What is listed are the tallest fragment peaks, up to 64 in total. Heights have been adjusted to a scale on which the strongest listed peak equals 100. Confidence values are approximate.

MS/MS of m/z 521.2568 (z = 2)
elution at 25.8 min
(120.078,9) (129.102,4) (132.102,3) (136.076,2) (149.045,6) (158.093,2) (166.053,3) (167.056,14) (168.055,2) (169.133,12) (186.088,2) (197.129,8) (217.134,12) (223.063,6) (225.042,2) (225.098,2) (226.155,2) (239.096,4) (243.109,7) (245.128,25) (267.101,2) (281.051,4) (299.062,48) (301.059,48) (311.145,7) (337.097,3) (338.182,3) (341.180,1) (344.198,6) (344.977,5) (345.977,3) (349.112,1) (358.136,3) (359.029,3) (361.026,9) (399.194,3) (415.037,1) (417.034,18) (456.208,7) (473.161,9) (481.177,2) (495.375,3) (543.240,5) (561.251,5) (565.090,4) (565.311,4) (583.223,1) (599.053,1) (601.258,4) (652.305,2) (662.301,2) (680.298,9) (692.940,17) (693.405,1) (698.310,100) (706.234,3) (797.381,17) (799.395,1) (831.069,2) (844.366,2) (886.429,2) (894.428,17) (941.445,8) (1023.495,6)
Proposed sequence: FPVPKDDSH
Posterior probability: 99%
Close rivals: -
Precursor mass error: +6.1 ppm | Matched intensity: 49% | Cleavages seen: 8 of 8 | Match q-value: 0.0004 | Taxon: Homo sapiens | Precursor neutral mass: 1040.499 Da | Order not fixed by the main ion series: none
Peak annotations: 243.109 y_2; 358.136 y_3; 473.161 y_4; 601.258 y_5; 698.310 y_6; 797.381 y_7; 399.194 y_7^2+; 894.428 y_8; 245.128 b_2; 344.198 b_3; 799.395 b_7; 886.429 b_8; 225.098 y_2-18; 680.298 y_6-18; 217.134 a_2; 169.133 int. PV-28; 197.129 int. PV; 226.155 int. PK; 341.180 int. PKD; 456.208 int. PKDD; 543.240 int. PKDDS; 120.078 imm(F)

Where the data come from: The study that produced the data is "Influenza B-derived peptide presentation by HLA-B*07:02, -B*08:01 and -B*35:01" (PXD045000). Sample: Homo sapiens. Experimental condition: strain: C1R.B*35:01; material: B-lymphoblastoid cells; genotype: transfected with HLA-B*35:01; treatment: uninfected; extract: HLA class I peptides immunopurified with W6/32 antibody; fraction: pool 9. Peptides analyzed as is, no protease digest. Instrument of acquisition: Q Exactive.